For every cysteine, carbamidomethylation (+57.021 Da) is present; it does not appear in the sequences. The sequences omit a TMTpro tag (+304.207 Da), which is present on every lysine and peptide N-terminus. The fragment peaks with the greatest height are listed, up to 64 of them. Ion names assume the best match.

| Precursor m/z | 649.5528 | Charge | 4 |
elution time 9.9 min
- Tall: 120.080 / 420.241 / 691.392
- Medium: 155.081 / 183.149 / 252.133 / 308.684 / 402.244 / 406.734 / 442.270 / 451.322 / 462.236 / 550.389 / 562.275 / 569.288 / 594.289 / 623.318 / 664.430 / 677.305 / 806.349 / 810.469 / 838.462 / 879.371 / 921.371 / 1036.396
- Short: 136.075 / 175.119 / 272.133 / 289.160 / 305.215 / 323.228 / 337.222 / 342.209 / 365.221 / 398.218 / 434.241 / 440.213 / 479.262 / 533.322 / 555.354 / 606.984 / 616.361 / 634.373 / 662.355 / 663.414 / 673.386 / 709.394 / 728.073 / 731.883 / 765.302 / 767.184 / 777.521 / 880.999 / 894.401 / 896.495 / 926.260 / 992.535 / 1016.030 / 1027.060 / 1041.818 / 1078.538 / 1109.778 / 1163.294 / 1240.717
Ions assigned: 175.119 y1 +R; 289.160 y2 +N; 402.244 y3 +I; 562.275 y4 +C; 677.305 y5 +D; 806.349 y6 +E; 921.371 y7 +N(deam); 1036.396 y8 +D; 879.371 y15^2; 420.241 b1 +D; 533.322 b2 +L; 634.373 b3 +T; 691.392 b4 +G; 838.462 b5 +F; 992.535 b7 +PG; 272.133 y2-NH3; 616.361 b3-H2O; 673.386 b4-H2O; 810.469 a5; 155.081 internal PG; 252.133 internal PGP; 440.213 internal PLND; 479.262 internal PGPLN; 594.289 internal PGPLND; 120.080 imm F; 305.215 intact tag
Likeliest peptide: DLTGFPGPLNDQDN(deam)EDCINR, almost certain
Formula: C102[13C]7H168N28[15N]2O41S | Calculated mass: 2594.1880 Da | Precursor error: -2.3 ppm | Share of listed intensity explained: 59% | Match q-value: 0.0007 | From protein: Alpha-2-macroglobulin (A2M, P01023) | Position in protein: 626-645 | Protein's organism: Homo sapiens | Observed mass: 2594.182 Da | Order taken from the database: P6-G7, P8-Q12

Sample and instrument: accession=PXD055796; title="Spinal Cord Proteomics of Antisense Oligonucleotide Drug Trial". Origin (species): Homo sapiens. enzyme=trypsin. Instrument used: Orbitrap Astral. Fragmentation used: HCD.